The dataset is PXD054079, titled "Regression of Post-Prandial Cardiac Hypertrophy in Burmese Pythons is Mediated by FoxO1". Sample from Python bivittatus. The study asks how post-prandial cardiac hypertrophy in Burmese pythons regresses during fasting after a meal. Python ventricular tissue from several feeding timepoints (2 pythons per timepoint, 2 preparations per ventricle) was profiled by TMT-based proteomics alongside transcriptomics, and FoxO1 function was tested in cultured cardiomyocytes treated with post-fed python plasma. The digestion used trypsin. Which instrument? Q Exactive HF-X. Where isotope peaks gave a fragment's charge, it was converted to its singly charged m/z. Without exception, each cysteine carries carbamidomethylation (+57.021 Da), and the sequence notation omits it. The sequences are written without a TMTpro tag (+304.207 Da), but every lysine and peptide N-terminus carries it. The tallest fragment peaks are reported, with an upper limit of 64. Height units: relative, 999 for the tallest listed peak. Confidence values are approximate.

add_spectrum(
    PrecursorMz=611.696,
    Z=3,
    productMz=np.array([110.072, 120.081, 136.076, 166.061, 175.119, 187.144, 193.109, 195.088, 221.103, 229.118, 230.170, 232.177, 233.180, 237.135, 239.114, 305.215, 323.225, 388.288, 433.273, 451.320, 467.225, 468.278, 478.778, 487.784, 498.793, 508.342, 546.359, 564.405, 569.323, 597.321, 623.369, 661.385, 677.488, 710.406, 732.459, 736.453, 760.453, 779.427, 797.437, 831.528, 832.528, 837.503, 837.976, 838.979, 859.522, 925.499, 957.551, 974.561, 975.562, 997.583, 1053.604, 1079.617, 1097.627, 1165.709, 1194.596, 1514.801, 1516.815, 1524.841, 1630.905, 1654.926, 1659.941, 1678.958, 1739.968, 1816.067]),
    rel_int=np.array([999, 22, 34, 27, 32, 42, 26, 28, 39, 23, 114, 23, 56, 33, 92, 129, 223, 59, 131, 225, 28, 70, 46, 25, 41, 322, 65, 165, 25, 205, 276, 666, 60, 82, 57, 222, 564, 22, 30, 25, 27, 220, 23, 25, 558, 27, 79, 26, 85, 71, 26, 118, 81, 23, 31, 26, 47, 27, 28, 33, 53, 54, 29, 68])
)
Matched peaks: y1 +K at 451.320 | y2 +G at 508.342 | y3 +D at 623.369 | y4 +L at 736.453 | y5 +T at 837.503 | y6 +H at 974.561 | y6^2 at 487.784 | b1 +Q at 433.273 | b2 +L at 546.359 | b3 +D at 661.385 | b4 +V at 760.453 | b5 +V at 859.522 | b6^2 +H at 498.793 | b7 +T at 1097.627 | y6-H2O^2 at 478.778 | b7-H2O at 1079.617 | a4 at 732.459 | a5 at 831.528 | internal HT-H2O at 221.103 | internal LD at 229.118 | internal VH at 237.135 | internal HT at 239.114 | internal HTLD at 467.225 | immonium H at 110.072 | cleaved tag at 305.215
Top hit: QLDVVHTLDGK (near certain)
Modified residues: only the fixed ones
Chemical formula: C69[13C]14H139N17[15N]4O24
From protein: E3 UFM1-protein ligase 1 (UFL1, A0A9F2R144)
Organism: Python bivittatus
Observed mass: 1832.066 Da